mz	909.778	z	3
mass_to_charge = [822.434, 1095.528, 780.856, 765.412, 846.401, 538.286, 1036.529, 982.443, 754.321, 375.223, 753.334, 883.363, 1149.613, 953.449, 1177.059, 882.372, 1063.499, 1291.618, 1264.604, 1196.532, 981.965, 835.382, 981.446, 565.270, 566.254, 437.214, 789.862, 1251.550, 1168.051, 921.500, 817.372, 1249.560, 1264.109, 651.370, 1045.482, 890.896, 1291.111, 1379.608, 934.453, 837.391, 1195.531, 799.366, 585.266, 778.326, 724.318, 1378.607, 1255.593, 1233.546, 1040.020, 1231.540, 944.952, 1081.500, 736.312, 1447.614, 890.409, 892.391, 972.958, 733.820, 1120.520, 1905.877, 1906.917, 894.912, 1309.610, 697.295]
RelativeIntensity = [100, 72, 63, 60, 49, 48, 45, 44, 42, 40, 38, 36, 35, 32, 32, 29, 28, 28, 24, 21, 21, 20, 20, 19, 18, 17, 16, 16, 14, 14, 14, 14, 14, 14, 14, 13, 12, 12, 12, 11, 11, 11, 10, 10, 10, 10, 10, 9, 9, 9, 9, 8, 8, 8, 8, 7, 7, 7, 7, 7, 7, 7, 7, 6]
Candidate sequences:
#1 TVSMTEEGSDLVESLLDVGNLYDLK - 0.99
Modifications: none
Intensity explained: 35%
Backbone bonds with an ion: 13 of 24
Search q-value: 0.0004
Residues the ladder does not order: T1-V2, S3-E6, G8-V12, S14-L15, D23-K25
Fragment assignments:
y3+	375.223
y4+	538.286
y5+	651.370
y6+	765.412
b7+	778.326
y7+	822.434
y8+	921.500
y9+	1036.529
y19++	1040.020
y10+	1149.613
b12-H2O+	1231.540
b12+	1249.560
y23-NH3++	1255.593
y23++	1264.109
y23++ iso1	1264.604
b13+	1378.607
b13+ iso1	1379.608
b14-H2O+	1447.614

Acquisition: Enzyme: trypsin. Measured on LTQ Orbitrap Velos (CID).